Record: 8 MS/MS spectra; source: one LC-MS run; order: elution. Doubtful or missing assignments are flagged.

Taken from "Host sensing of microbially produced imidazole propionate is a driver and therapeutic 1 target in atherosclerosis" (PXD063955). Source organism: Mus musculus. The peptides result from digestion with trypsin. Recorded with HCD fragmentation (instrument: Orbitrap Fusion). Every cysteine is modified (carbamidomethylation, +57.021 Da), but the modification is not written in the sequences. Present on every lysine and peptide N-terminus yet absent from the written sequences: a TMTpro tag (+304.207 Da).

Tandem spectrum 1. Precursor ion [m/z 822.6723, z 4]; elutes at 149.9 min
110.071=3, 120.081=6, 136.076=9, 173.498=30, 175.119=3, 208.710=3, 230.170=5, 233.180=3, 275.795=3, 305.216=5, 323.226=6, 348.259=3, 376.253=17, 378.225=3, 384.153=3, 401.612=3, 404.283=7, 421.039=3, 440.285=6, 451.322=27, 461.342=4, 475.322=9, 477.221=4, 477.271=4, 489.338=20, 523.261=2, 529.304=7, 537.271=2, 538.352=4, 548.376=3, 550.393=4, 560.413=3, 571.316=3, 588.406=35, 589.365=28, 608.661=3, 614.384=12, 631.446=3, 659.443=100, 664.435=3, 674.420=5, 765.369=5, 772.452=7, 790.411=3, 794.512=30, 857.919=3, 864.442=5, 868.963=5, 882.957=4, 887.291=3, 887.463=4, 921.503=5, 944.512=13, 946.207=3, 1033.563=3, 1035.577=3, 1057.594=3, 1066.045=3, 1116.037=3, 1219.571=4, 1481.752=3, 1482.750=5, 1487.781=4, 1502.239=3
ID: no peptide assigned

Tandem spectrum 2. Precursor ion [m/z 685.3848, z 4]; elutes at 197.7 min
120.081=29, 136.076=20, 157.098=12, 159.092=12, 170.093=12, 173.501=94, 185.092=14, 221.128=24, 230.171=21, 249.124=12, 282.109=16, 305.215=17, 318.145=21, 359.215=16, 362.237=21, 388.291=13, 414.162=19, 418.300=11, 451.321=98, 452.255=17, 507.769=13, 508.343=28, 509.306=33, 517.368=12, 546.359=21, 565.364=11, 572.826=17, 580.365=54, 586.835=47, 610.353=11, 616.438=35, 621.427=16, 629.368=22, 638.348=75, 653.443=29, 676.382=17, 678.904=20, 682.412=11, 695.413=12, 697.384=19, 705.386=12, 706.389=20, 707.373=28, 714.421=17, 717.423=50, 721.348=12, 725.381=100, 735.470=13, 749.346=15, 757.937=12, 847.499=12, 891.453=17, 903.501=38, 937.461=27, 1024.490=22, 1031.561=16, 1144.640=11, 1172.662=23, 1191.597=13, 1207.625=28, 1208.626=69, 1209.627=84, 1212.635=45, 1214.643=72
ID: unknown

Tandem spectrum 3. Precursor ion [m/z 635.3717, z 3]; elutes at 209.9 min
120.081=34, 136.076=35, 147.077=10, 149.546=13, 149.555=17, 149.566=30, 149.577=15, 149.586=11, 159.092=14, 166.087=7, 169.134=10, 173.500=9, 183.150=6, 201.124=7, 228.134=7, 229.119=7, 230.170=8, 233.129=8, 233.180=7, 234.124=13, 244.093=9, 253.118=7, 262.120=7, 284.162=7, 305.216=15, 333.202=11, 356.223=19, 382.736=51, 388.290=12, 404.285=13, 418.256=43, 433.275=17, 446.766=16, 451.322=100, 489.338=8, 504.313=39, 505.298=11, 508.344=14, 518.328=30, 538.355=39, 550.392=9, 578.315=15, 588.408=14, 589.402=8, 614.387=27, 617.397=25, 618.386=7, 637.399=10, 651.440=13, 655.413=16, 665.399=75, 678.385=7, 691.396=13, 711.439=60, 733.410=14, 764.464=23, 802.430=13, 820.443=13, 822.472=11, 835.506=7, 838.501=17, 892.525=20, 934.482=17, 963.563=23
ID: unassigned
Part of the spectrum fits: VNFVAGAVEPYK (3+, m/z 634.70): y1 451.322, b2 518.328, y2 614.387, b3 665.399, y3 711.439, b4 764.464, b5 835.506, b6 892.525, b7 963.563

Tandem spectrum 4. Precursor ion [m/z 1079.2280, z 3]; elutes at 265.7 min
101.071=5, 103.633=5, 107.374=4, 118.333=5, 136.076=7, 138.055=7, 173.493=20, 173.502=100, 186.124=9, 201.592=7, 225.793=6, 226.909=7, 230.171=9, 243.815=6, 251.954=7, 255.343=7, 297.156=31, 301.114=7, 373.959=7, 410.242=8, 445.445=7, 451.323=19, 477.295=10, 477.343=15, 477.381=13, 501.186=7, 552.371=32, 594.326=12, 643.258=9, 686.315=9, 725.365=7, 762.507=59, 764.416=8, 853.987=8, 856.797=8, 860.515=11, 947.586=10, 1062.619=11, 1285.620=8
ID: unassigned

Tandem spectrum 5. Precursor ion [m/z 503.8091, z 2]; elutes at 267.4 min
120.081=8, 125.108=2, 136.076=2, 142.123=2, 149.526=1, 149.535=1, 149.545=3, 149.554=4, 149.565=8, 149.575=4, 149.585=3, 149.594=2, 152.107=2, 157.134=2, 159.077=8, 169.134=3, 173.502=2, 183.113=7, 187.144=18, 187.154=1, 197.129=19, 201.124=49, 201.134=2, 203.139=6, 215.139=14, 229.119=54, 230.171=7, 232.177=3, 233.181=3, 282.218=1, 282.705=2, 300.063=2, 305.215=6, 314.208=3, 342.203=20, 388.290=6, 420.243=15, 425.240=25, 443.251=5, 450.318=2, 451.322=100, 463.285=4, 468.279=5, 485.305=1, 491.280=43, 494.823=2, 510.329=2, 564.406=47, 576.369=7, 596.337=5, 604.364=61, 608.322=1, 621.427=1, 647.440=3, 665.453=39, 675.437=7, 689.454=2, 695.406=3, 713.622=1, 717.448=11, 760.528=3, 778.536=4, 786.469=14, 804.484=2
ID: not identified

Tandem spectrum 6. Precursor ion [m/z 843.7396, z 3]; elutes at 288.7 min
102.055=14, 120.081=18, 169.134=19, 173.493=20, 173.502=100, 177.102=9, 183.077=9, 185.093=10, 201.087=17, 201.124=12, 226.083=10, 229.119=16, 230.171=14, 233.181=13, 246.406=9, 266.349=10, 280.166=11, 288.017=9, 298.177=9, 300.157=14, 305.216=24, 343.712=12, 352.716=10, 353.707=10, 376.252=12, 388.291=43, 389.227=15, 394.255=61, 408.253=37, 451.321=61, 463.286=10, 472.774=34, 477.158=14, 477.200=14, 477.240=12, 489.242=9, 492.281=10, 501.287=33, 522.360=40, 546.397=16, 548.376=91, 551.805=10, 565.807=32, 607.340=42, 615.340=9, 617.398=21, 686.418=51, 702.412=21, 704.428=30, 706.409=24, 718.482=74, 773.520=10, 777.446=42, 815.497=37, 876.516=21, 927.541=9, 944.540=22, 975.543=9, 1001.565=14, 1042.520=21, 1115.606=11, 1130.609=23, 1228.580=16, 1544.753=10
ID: no peptide assigned

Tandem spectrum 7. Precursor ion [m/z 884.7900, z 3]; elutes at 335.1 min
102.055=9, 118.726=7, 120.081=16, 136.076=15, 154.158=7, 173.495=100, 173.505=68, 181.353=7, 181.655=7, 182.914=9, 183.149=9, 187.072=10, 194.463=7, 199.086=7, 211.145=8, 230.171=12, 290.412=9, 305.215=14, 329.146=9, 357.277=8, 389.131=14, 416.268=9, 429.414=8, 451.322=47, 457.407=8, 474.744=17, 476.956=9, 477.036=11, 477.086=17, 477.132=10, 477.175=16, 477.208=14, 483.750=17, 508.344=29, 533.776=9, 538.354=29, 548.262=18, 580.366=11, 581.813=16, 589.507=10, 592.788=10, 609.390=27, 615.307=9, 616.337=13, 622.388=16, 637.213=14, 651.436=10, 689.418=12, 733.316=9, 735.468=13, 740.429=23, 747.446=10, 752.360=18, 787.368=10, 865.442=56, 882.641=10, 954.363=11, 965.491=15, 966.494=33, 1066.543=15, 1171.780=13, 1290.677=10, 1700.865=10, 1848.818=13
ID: unknown

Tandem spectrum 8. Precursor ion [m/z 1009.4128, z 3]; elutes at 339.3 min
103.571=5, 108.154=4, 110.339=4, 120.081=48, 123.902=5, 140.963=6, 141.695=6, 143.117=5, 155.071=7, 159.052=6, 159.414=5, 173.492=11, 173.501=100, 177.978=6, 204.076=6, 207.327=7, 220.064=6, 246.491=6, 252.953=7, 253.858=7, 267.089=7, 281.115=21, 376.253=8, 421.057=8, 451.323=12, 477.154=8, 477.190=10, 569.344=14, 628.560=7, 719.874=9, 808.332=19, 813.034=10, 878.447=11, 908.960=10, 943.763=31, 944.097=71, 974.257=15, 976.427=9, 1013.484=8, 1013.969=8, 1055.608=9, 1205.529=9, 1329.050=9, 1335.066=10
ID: unassigned